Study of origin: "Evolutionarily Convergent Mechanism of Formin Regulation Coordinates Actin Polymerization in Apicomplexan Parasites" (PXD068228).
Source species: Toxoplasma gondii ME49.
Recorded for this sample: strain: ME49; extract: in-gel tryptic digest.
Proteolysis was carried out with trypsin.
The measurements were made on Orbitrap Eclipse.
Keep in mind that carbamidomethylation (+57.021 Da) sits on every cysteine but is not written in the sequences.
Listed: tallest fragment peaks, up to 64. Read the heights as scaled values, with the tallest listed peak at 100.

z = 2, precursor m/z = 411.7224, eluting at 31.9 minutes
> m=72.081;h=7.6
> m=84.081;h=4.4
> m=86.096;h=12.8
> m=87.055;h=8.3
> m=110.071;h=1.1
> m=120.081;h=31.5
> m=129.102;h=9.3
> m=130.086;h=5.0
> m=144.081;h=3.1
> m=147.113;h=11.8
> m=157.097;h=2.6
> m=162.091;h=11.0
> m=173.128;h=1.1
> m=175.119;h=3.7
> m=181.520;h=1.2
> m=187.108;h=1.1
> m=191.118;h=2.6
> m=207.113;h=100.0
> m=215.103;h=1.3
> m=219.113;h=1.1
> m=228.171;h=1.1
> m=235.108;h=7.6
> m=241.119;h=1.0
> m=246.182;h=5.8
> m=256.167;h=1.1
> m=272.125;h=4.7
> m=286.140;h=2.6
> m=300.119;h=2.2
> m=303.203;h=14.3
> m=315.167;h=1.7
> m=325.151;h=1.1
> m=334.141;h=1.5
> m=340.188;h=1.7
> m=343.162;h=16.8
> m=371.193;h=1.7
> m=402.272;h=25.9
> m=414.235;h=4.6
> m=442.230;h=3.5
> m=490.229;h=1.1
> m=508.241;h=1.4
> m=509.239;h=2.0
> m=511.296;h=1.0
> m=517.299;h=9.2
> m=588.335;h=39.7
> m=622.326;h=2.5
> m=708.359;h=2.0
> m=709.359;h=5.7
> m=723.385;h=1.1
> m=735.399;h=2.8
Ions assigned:
147.11	y1 +K
246.18	y2 +V
303.20	y3 +G
402.27	y4 +V
517.30	y5 +D
588.34	y6 +A
735.40	y7 +F
235.11	b2 +SF
129.10	y1-H2O
130.09	y1-NH3
228.17	y2-H2O
207.11	a2
157.10	int. VG
187.11	int. DV-CO
191.12	int. FA-CO
215.10	int. DV
219.11	int. FA
256.17	int. VGV
272.13	int. DVG
286.14	int. ADV
334.14	int. FAD
343.16	int. ADVG
371.19	int. DVGV
72.08	imm V
84.08	imm K-NH3
120.08	imm F
Top candidate: SFADVGVK
Certainty: 99%
Modified residues: none; Calculated monoisotopic mass: 821.4283 Da; Precursor mass error: +2.3 ppm; Intensity explained: 81%; Backbone bonds with an ion: 7 of 7; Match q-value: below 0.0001; Species: Toxoplasma gondii; Neutral mass: 821.430 Da